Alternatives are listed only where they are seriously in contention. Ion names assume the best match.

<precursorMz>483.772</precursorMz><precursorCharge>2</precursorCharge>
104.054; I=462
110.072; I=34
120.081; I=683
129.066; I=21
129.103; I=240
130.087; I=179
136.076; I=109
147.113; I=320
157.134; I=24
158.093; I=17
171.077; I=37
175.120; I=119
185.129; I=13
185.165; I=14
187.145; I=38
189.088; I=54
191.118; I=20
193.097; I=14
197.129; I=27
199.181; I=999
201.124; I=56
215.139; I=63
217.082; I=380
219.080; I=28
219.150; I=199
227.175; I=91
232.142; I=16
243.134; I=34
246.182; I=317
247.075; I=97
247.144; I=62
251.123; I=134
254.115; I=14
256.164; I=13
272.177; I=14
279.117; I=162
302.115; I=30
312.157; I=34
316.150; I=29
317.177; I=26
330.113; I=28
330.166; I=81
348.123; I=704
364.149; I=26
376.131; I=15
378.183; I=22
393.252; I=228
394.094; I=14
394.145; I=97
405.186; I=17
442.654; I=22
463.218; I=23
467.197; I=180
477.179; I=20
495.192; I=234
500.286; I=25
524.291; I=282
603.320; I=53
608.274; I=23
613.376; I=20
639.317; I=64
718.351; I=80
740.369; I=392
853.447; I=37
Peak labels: 147.113 -> y1, 246.182 -> y2, 393.252 -> y3, 524.291 -> y4, 639.317 -> y5, 740.369 -> y6, 853.447 -> y7, 227.175 -> b2, 129.103 -> y1-18, 130.087 -> y1-17, 199.181 -> a2, 187.145 -> int IT-28, 189.088 -> int TD-28, 197.129 -> int IT-18, 215.139 -> int IT, 217.082 -> int TD, 219.080 -> int DM-28, 219.150 -> int FV-28, 247.075 -> int DM, 247.144 -> int FV, 251.123 -> int MF-28, 279.117 -> int MF, 312.157 -> int ITD-18, 330.113 -> int TDM-18, 330.166 -> int ITD, 348.123 -> int TDM, 378.183 -> int MFV, 394.145 -> int DMF, 495.192 -> int TDMF, 104.054 -> imm M, 120.081 -> imm F
Sequences that fit:
1) IITDMFVK (99%)
Mods: none
Elemental formula: C45H75N9O12S
Explained intensity: 85%
Backbone bonds with an ion: 7 of 7
From protein: S-adenosyl-l-methionine hydroxide adenosyltransferase C-terminal domain-containing protein (HMPREF9195_00383, A0AA87TH62)
Residues whose order the peaks leave open: none

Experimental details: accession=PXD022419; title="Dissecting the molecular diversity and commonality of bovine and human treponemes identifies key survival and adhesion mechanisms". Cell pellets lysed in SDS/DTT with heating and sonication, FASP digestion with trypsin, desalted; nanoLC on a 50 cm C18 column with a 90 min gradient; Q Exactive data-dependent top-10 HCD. Sample conditions: organism: Treponema sp. T19; material: cell pellet. Cleaved with trypsin. The spectra were recorded on Q Exactive.